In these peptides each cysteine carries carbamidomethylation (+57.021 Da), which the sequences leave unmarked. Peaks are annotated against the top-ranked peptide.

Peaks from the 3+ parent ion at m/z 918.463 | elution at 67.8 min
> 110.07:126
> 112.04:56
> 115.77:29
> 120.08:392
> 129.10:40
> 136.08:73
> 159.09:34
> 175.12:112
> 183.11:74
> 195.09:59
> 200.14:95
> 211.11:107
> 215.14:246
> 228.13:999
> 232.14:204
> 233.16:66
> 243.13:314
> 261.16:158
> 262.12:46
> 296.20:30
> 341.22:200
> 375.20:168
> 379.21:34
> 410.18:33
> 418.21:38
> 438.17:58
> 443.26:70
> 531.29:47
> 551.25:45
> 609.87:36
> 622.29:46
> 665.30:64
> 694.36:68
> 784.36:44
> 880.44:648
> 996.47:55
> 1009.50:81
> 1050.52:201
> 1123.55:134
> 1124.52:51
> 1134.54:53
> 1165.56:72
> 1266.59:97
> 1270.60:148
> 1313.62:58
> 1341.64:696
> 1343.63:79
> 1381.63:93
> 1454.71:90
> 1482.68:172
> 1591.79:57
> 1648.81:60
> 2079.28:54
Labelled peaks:
  175.12 y1
  880.44 y8
  1009.50 y9
  1123.55 y10
  1270.60 y11
  1341.64 y12
  1454.71 y13
  1591.79 y14
  1648.81 y15
  228.13 b2
  341.22 b3
  211.11 b2-NH3
  200.14 a2
  195.09 internal-GH
  233.16 internal-LF-CO
  261.16 internal-LF
  262.12 internal-FN
  375.20 internal-NLF
  379.21 internal-GHIA
  110.07 immonium H
  120.08 immonium F
  136.08 immonium Y
Potential peptides:
  INLFFGGIGADGHIAFNEPYSSLASR	strong
Modified residues: none; Elemental formula: C126H185N33O37; Calculated mass: 2752.3609 Da; Explained intensity: 64%; Cleavages seen: 11 of 25; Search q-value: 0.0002; Protein match: Glucosamine-6-phosphate deaminase (nagB, S6A2Z1); Order not shown by the fragments: I1-N2, F4-D11, P19-S25

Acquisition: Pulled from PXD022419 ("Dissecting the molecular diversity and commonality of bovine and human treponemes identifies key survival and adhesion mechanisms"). Digestion of the proteins employed trypsin. The peptides were measured on Q Exactive.